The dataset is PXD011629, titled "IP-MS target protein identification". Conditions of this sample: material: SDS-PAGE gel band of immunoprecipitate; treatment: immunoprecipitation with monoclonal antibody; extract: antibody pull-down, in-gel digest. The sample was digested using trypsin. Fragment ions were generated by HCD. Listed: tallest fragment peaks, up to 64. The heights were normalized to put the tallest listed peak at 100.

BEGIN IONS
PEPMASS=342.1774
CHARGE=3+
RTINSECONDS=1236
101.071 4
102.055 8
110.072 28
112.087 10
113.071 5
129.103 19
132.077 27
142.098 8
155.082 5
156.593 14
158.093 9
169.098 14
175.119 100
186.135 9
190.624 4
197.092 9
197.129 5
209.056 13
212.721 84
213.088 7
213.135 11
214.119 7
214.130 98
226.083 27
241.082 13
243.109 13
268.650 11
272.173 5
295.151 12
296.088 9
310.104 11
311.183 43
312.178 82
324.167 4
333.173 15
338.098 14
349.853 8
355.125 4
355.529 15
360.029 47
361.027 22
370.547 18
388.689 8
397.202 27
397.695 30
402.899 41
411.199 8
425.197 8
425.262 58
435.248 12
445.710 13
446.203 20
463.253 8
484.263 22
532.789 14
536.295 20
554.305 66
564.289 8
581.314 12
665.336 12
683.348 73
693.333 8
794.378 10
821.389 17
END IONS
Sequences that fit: {"VNQEEIHR": 0.99}
Modified residues: none | Formula: C42H69N15O15 | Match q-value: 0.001 | Protein match: Isoform 3 of Dedicator of cytokinesis protein 10 (DOCK10, Q96BY6-3) | Residues: 25-32 | Species: Homo sapiens | Measured neutral mass: 1023.510 Da
Fragment annotation:
  101.071 Q immonium
  102.055 E immonium
  110.072 H immonium
  112.087 R-NH3 immonium
  156.593 y2++
  158.093 y1-NH3
  175.119 y1
  197.092 b2-NH3
  213.135 y3++
  214.119 b2
  243.109 internal-NQ
  268.650 y4-H2O++
  295.151 y2-NH3
  312.178 y2
  324.167 b3-H2O
  333.173 y5-H2O++
  397.202 y6-H2O++
  397.695 y6-NH3++
  425.262 y3
  536.295 y4-H2O
  554.305 y4
  665.336 y5-H2O
  683.348 y5
  794.378 y6-NH3